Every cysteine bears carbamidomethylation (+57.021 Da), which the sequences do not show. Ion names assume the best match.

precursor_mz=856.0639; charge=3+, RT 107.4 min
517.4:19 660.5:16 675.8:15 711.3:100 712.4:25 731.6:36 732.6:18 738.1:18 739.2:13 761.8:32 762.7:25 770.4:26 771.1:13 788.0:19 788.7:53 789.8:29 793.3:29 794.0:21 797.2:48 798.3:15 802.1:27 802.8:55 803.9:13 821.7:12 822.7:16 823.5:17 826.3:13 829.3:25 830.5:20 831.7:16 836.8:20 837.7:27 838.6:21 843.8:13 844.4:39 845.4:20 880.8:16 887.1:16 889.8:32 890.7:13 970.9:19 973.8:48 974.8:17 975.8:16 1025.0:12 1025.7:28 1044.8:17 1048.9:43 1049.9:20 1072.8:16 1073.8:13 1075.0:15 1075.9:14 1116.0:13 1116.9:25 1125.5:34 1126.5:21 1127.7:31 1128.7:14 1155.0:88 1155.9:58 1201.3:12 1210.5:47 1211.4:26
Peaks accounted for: none made
Best candidate: unassigned
Neutral mass: 2565.170 Da

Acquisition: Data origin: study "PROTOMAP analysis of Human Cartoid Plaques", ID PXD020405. In terms of species, the sample is from Homo sapiens. 100 µg protein extract separated on 10% SDS-PAGE; each lane cut into 22 bands, in-gel trypsin digestion; label-free LC-MS/MS on LTQ or LTQ Orbitrap Velos. Sample details: material: carotid atherosclerotic plaque tissue; clinical group: carotid atherosclerosis; method: SDS-PAGE in-gel tryptic digest, label-free LC-MS/MS; fraction: gel band 3. Peptides were produced with trypsin as the protease. Fragmentation mode: CID. Fragments were measured at unit resolution, so match them within 0.5 m/z.